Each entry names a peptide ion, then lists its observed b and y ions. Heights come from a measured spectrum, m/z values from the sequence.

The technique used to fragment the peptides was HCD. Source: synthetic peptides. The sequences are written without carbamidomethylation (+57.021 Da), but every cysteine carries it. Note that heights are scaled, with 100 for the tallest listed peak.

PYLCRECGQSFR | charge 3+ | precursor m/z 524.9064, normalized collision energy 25
mz: 175.119; int: 3.6; ann: y(1)+
mz: 261.123; int: 20.4; ann: b(2)+
mz: 345.673; int: 1.4; ann: b(5)++
mz: 374.207; int: 3.2; ann: b(3)+
mz: 409.219; int: 2.5; ann: y(3)+
mz: 410.195; int: 1.0; ann: b(6)++
mz: 490.210; int: 1.8; ann: b(7)++
mz: 520.241; int: 4.3; ann: y(8)++
mz: 534.238; int: 0.8; ann: b(4)+
mz: 537.278; int: 1.7; ann: y(4)+
mz: 582.750; int: 0.6; ann: b(9)++
mz: 594.299; int: 2.1; ann: y(5)+
mz: 600.256; int: 25.2; ann: y(9)++
mz: 626.266; int: 0.8; ann: b(10)++
mz: 656.798; int: 100.0; ann: y(10)++
mz: 738.330; int: 77.3; ann: y(11)++
mz: 754.330; int: 1.6; ann: y(6)+
mz: 819.382; int: 0.7; ann: b(6)+

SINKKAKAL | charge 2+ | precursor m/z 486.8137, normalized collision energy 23
mz: 132.102; int: 5.8; ann: y(1)+
mz: 201.123; int: 26.3; ann: b(2)+
mz: 203.139; int: 26.1; ann: y(2)+
mz: 315.166; int: 11.6; ann: b(3)+
mz: 331.234; int: 8.2; ann: y(3)+
mz: 385.748; int: 71.7; ann: b(7)++
mz: 386.756; int: 77.5; ann: y(7)++
mz: 402.271; int: 7.6; ann: y(4)+
mz: 421.266; int: 100.0; ann: b(8)++
mz: 443.298; int: 9.2; ann: y(8)++
mz: 530.366; int: 24.4; ann: y(5)+
mz: 571.356; int: 11.6; ann: b(5)+
mz: 642.393; int: 17.5; ann: b(6)+
mz: 658.461; int: 13.8; ann: y(6)+
mz: 770.488; int: 20.3; ann: b(7)+
mz: 772.504; int: 64.0; ann: y(7)+

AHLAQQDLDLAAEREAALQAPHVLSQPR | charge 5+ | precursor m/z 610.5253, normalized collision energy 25
mz: 175.119; int: 0.3; ann: y(1)+
mz: 209.103; int: 5.5; ann: b(2)+
mz: 261.145; int: 4.8; ann: b(5)++
mz: 272.172; int: 1.1; ann: y(2)+
mz: 322.187; int: 8.7; ann: b(3)+
mz: 325.174; int: 4.1; ann: b(6)++
mz: 382.688; int: 12.4; ann: b(7)++
mz: 393.224; int: 10.5; ann: b(4)+
mz: 400.230; int: 0.5; ann: y(3)+
mz: 418.741; int: 1.9; ann: y(7)++
mz: 439.230; int: 3.0; ann: b(8)++
mz: 467.267; int: 12.9; ann: y(8)++
mz: 487.262; int: 2.9; ann: y(4)+
mz: 496.743; int: 3.5; ann: b(9)++
mz: 502.785; int: 3.5; ann: y(9)++
mz: 521.283; int: 17.8; ann: b(5)+
mz: 553.285; int: 1.4; ann: b(10)++
mz: 558.313; int: 3.0; ann: y(15)+++
mz: 566.815; int: 1.8; ann: y(10)++
mz: 588.804; int: 0.6; ann: b(11)++
mz: 600.346; int: 5.4; ann: y(5)+
mz: 601.327; int: 5.5; ann: y(16)+++
mz: 623.357; int: 2.3; ann: y(11)++
mz: 625.006; int: 31.2; ann: y(17)+++
mz: 648.685; int: 69.1; ann: y(18)+++
mz: 649.342; int: 45.8; ann: b(6)+
mz: 658.875; int: 2.0; ann: y(12)++
mz: 682.352; int: 0.3; ann: b(19)+++
mz: 686.380; int: 43.5; ann: y(19)+++
mz: 694.394; int: 0.7; ann: y(13)++
mz: 699.415; int: 4.2; ann: y(6)+
mz: 724.722; int: 100.0; ann: y(20)+++
mz: 738.382; int: 0.9; ann: b(21)+++
mz: 758.915; int: 0.8; ann: y(14)++
mz: 762.417; int: 23.3; ann: y(21)+++
mz: 764.369; int: 32.1; ann: b(7)+
mz: 800.759; int: 16.4; ann: y(22)+++
mz: 831.416; int: 0.6; ann: b(15)++
mz: 836.474; int: 2.2; ann: y(7)+
mz: 843.445; int: 3.4; ann: y(23)+++
mz: 877.453; int: 1.8; ann: b(8)+
mz: 901.487; int: 0.6; ann: y(16)++
mz: 902.453; int: 0.6; ann: b(17)++
mz: 933.526; int: 7.3; ann: y(8)+
mz: 937.006; int: 0.6; ann: y(17)++
mz: 972.524; int: 0.6; ann: y(18)++
mz: 992.480; int: 9.2; ann: b(9)+
mz: 1004.564; int: 1.6; ann: y(9)+
mz: 1105.564; int: 0.5; ann: b(10)+
mz: 1132.622; int: 0.7; ann: y(10)+

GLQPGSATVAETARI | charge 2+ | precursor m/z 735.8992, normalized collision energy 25
mz: 171.113; int: 16.6; ann: b(2)+
mz: 299.171; int: 22.2; ann: b(3)+
mz: 359.240; int: 1.3; ann: y(3)+
mz: 460.288; int: 3.2; ann: y(4)+
mz: 540.278; int: 2.1; ann: b(6)+
mz: 586.817; int: 90.4; ann: y(12)++
mz: 589.330; int: 4.4; ann: y(5)+
mz: 611.315; int: 1.6; ann: b(7)+
mz: 650.846; int: 9.3; ann: y(13)++
mz: 660.367; int: 16.0; ann: y(6)+
mz: 759.436; int: 5.9; ann: y(7)+
mz: 860.484; int: 10.8; ann: y(8)+
mz: 931.521; int: 5.6; ann: y(9)+
mz: 1018.553; int: 4.0; ann: y(10)+
mz: 1075.574; int: 6.4; ann: y(11)+
mz: 1172.627; int: 100.0; ann: y(12)+

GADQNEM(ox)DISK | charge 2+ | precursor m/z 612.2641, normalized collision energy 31
mz: 129.066; int: 44.1; ann: b(2)+
mz: 147.113; int: 25.7; ann: y(1)+
mz: 234.145; int: 100.0; ann: y(2)+
mz: 244.093; int: 89.2; ann: b(3)+
mz: 347.229; int: 22.8; ann: y(3)+
mz: 372.151; int: 7.4; ann: b(4)+
mz: 462.256; int: 30.6; ann: y(4)+
mz: 486.194; int: 4.4; ann: b(5)+
mz: 490.721; int: 7.5; ann: y(8)++
mz: 548.235; int: 6.3; ann: y(9)++
mz: 609.291; int: 42.6; ann: y(5)+
mz: 615.237; int: 3.7; ann: b(6)+
mz: 738.334; int: 50.0; ann: y(6)+
mz: 852.377; int: 98.3; ann: y(7)+
mz: 877.299; int: 1.5; ann: b(8)+
mz: 980.435; int: 13.3; ann: y(8)+
mz: 1095.462; int: 16.8; ann: y(9)+

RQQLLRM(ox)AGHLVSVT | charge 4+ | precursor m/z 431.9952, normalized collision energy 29
mz: 110.071; int: 8.4; ann: H immonium
mz: 120.066; int: 55.0; ann: y(1)+
mz: 219.134; int: 1.2; ann: y(2)+
mz: 403.221; int: 37.9; ann: b(10)+++
mz: 413.226; int: 1.9; ann: b(3)+
mz: 440.915; int: 26.1; ann: b(11)+++
mz: 473.938; int: 7.3; ann: b(12)+++
mz: 502.949; int: 19.8; ann: b(13)+++
mz: 526.310; int: 10.4; ann: b(4)+
mz: 535.798; int: 11.6; ann: b(9)++
mz: 604.327; int: 100.0; ann: b(10)++
mz: 660.870; int: 18.5; ann: b(11)++
mz: 710.404; int: 4.8; ann: b(12)++
mz: 753.920; int: 6.2; ann: b(13)++

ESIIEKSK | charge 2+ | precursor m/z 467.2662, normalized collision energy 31
mz: 147.113; int: 75.4; ann: y(1)+
mz: 217.082; int: 19.0; ann: b(2)+
mz: 234.145; int: 30.7; ann: y(2)+
mz: 302.687; int: 14.1; ann: y(5)++
mz: 359.229; int: 11.4; ann: y(6)++
mz: 362.240; int: 27.5; ann: y(3)+
mz: 402.745; int: 11.3; ann: y(7)++
mz: 491.282; int: 78.5; ann: y(4)+
mz: 604.366; int: 100.0; ann: y(5)+
mz: 700.388; int: 5.8; ann: b(6)+
mz: 717.451; int: 30.1; ann: y(6)+
mz: 804.483; int: 16.7; ann: y(7)+

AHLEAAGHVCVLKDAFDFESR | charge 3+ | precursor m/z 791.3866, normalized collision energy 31
mz: 175.119; int: 29.3; ann: y(1)+
mz: 209.103; int: 100.0; ann: b(2)+
mz: 226.119; int: 7.6; ann: b(4)++
mz: 262.151; int: 18.0; ann: y(2)+
mz: 322.187; int: 39.2; ann: b(3)+
mz: 394.196; int: 10.8; ann: b(8)++
mz: 443.730; int: 5.0; ann: b(9)++
mz: 451.230; int: 7.2; ann: b(4)+
mz: 522.267; int: 7.6; ann: b(5)+
mz: 523.745; int: 16.5; ann: b(10)++
mz: 538.262; int: 28.5; ann: y(4)+
mz: 573.280; int: 10.2; ann: b(11)++
mz: 593.304; int: 7.8; ann: b(6)+
mz: 629.822; int: 5.9; ann: b(12)++
mz: 650.326; int: 8.6; ann: b(7)+
mz: 653.289; int: 6.9; ann: y(5)+
mz: 787.385; int: 12.7; ann: b(8)+
mz: 793.388; int: 5.8; ann: y(13)++
mz: 800.357; int: 10.2; ann: y(6)+
mz: 861.917; int: 11.9; ann: y(14)++
mz: 871.394; int: 22.0; ann: y(7)+
mz: 890.428; int: 15.0; ann: y(15)++
mz: 925.946; int: 10.0; ann: y(16)++
mz: 961.465; int: 29.3; ann: y(17)++
mz: 986.421; int: 34.8; ann: y(8)+
mz: 1025.986; int: 46.3; ann: y(18)++
mz: 1082.528; int: 67.2; ann: y(19)++
mz: 1114.516; int: 20.6; ann: y(9)+
mz: 1227.600; int: 19.0; ann: y(10)+
mz: 1326.669; int: 10.8; ann: y(11)+
mz: 1486.699; int: 24.1; ann: y(12)+
mz: 1585.768; int: 5.5; ann: y(13)+

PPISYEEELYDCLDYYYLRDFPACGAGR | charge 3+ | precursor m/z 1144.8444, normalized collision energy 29
mz: 175.119; int: 9.1; ann: y(1)+
mz: 195.113; int: 9.4; ann: b(2)+
mz: 308.197; int: 36.5; ann: b(3)+
mz: 360.199; int: 6.1; ann: y(4)+
mz: 395.229; int: 22.6; ann: b(4)+
mz: 558.292; int: 13.6; ann: b(5)+
mz: 610.304; int: 6.6; ann: y(11)++
mz: 687.335; int: 22.2; ann: b(6)+
mz: 688.320; int: 21.7; ann: y(7)+
mz: 691.835; int: 5.9; ann: y(12)++
mz: 816.377; int: 15.3; ann: b(7)+
mz: 835.388; int: 54.7; ann: y(8)+
mz: 854.899; int: 100.0; ann: y(14)++
mz: 912.412; int: 8.5; ann: y(15)++
mz: 945.420; int: 18.4; ann: b(8)+
mz: 950.415; int: 10.7; ann: y(9)+
mz: 1048.969; int: 46.2; ann: y(17)++
mz: 1058.504; int: 19.8; ann: b(9)+
mz: 1106.483; int: 14.3; ann: y(18)++
mz: 1188.015; int: 24.6; ann: y(19)++
mz: 1221.567; int: 8.2; ann: b(10)+
mz: 1244.557; int: 15.4; ann: y(20)++
mz: 1299.573; int: 12.4; ann: b(20)++
mz: 1309.078; int: 11.2; ann: y(21)++
mz: 1336.594; int: 19.3; ann: b(11)+
mz: 1373.599; int: 19.2; ann: y(22)++
mz: 1438.120; int: 14.1; ann: y(23)++
mz: 1563.168; int: 12.3; ann: y(25)++

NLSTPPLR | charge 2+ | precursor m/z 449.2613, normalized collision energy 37
mz: 175.119; int: 63.3; ann: y(1)+
mz: 228.134; int: 21.5; ann: b(2)+
mz: 241.658; int: 11.4; ann: y(4)++
mz: 288.203; int: 1.4; ann: y(2)+
mz: 315.166; int: 1.7; ann: b(3)+
mz: 385.256; int: 16.7; ann: y(3)+
mz: 482.309; int: 70.9; ann: y(4)+
mz: 583.356; int: 20.2; ann: y(5)+
mz: 670.388; int: 100.0; ann: y(6)+
mz: 783.472; int: 1.9; ann: y(7)+

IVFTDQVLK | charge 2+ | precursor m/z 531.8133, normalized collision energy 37
mz: 147.113; int: 25.0; ann: y(1)+
mz: 213.160; int: 88.5; ann: b(2)+
mz: 244.166; int: 1.4; ann: y(4)++
mz: 260.197; int: 36.4; ann: y(2)+
mz: 352.203; int: 0.5; ann: y(6)++
mz: 359.265; int: 30.0; ann: y(3)+
mz: 360.228; int: 2.3; ann: b(3)+
mz: 425.737; int: 1.3; ann: y(7)++
mz: 461.276; int: 1.4; ann: b(4)+
mz: 487.324; int: 27.7; ann: y(4)+
mz: 576.303; int: 1.6; ann: b(5)+
mz: 602.351; int: 28.3; ann: y(5)+
mz: 703.398; int: 46.7; ann: y(6)+
mz: 803.430; int: 0.9; ann: b(7)+
mz: 850.467; int: 100.0; ann: y(7)+
mz: 949.535; int: 17.1; ann: y(8)+

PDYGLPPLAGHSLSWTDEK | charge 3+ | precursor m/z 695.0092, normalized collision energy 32
mz: 147.113; int: 12.3; ann: y(1)+
mz: 213.087; int: 37.9; ann: b(2)+
mz: 276.155; int: 14.1; ann: y(2)+
mz: 376.150; int: 6.9; ann: b(3)+
mz: 391.182; int: 5.7; ann: y(3)+
mz: 433.172; int: 15.2; ann: b(4)+
mz: 492.230; int: 5.2; ann: y(4)+
mz: 546.256; int: 10.7; ann: b(5)+
mz: 551.762; int: 2.3; ann: y(9)++
mz: 643.309; int: 5.3; ann: b(6)+
mz: 672.333; int: 3.7; ann: y(12)++
mz: 678.309; int: 4.4; ann: y(5)+
mz: 720.859; int: 15.4; ann: y(13)++
mz: 765.341; int: 5.1; ann: y(6)+
mz: 769.386; int: 100.0; ann: y(14)++
mz: 825.928; int: 2.2; ann: y(15)++
mz: 853.445; int: 2.5; ann: b(8)+
mz: 854.439; int: 5.1; ann: y(16)++
mz: 935.970; int: 3.7; ann: y(17)++
mz: 965.457; int: 7.2; ann: y(8)+
mz: 1159.538; int: 6.1; ann: y(10)+
mz: 1230.575; int: 3.9; ann: y(11)+
mz: 1440.712; int: 5.2; ann: y(13)+
mz: 1537.765; int: 3.2; ann: y(14)+

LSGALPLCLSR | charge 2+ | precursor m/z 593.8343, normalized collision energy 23
mz: 175.119; int: 0.8; ann: y(1)+
mz: 201.123; int: 8.4; ann: b(2)+
mz: 258.145; int: 2.4; ann: b(3)+
mz: 262.151; int: 2.2; ann: y(2)+
mz: 329.182; int: 31.8; ann: b(4)+
mz: 373.205; int: 7.4; ann: y(6)++
mz: 375.235; int: 1.3; ann: y(3)+
mz: 429.747; int: 4.8; ann: y(7)++
mz: 442.266; int: 34.4; ann: b(5)+
mz: 465.266; int: 0.1; ann: y(8)++
mz: 493.776; int: 3.5; ann: y(9)++
mz: 535.266; int: 2.3; ann: y(4)+
mz: 537.292; int: 4.6; ann: y(10)++
mz: 539.319; int: 0.8; ann: b(6)+
mz: 648.350; int: 1.6; ann: y(5)+
mz: 652.403; int: 0.9; ann: b(7)+
mz: 745.403; int: 100.0; ann: y(6)+
mz: 812.433; int: 0.7; ann: b(8)+
mz: 858.487; int: 13.2; ann: y(7)+
mz: 925.518; int: 0.6; ann: b(9)+
mz: 929.524; int: 1.8; ann: y(8)+
mz: 986.545; int: 11.1; ann: y(9)+
mz: 1012.550; int: 0.3; ann: b(10)+
mz: 1073.577; int: 3.6; ann: y(10)+

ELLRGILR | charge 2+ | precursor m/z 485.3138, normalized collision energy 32
mz: 175.119; int: 100.0; ann: y(1)+
mz: 243.134; int: 24.3; ann: b(2)+
mz: 288.203; int: 12.6; ann: y(2)+
mz: 307.708; int: 5.5; ann: y(5)++
mz: 341.716; int: 1.2; ann: b(6)++
mz: 364.250; int: 7.2; ann: y(6)++
mz: 401.287; int: 4.4; ann: y(3)+
mz: 420.793; int: 78.2; ann: y(7)++
mz: 458.309; int: 66.7; ann: y(4)+
mz: 512.319; int: 13.0; ann: b(4)+
mz: 569.341; int: 4.5; ann: b(5)+
mz: 614.410; int: 1.5; ann: y(5)+
mz: 682.425; int: 29.5; ann: b(6)+
mz: 795.509; int: 57.8; ann: b(7)+